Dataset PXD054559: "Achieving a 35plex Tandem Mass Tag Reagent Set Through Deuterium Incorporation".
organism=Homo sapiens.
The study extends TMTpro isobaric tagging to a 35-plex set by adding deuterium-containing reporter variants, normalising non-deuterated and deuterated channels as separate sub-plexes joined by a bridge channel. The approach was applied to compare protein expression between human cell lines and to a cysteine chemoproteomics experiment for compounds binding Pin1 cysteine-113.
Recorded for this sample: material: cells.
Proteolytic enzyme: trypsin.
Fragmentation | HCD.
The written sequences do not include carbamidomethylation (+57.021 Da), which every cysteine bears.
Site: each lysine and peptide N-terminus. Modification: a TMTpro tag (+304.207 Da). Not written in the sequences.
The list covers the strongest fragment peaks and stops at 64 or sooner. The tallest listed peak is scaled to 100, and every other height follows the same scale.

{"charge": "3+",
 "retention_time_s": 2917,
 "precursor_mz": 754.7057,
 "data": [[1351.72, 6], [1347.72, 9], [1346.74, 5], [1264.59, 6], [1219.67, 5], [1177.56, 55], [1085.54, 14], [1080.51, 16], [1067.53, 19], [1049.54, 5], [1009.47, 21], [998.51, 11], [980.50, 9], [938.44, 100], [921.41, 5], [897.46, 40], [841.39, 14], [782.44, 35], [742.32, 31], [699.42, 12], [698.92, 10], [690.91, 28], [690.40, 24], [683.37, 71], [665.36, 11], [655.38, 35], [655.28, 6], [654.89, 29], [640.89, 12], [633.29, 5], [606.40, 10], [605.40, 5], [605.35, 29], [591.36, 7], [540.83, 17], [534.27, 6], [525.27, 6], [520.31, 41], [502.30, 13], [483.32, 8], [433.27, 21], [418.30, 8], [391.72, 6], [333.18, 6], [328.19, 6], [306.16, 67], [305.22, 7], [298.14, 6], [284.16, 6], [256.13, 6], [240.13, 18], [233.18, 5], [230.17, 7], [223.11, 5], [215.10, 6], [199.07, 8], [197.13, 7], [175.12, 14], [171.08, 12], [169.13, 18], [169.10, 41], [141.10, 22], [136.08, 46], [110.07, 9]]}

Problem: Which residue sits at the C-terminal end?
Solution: It is arginine (R).

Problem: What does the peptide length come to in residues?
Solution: Peptide length = 18 residues.

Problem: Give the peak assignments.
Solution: 136.08 = imm(Y); 141.10 = int(PA-28); 169.10 = int(PA); 169.13 = int(PV-28); 175.12 = y1; 197.13 = int(PV); 215.10 = int(VD); 240.13 = int(PAA); 256.13 = int(SPA); 284.16 = int(PVS); 305.22 = intact tag; 306.16 = y2; 433.27 = b1; 502.30 = b2-18; 520.31 = b2; 633.29 = int(PVSYAD); 655.28 = y5; 665.36 = b3-18; 683.37 = b3; 742.32 = y6; 782.44 = b4; 841.39 = y7; 897.46 = b5; 921.41 = y8-17; 938.44 = y8; 980.50 = b6-18; 998.51 = b6; 1009.47 = y9; 1067.53 = b7-18; 1080.51 = y10; 1085.54 = b7; 1177.56 = y11; 1264.59 = y12

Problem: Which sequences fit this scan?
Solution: QSYVDTSPAAPVSYADMR
Probability: 99%

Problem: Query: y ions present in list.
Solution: y1, y2, y5, y6, y7, y8, y9, y10, y11 and y12.

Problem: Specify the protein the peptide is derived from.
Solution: Insulin receptor substrate 1 (IRS1, P35568), residues 999 to 1016.

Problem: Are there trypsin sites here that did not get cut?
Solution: No missed cleavages.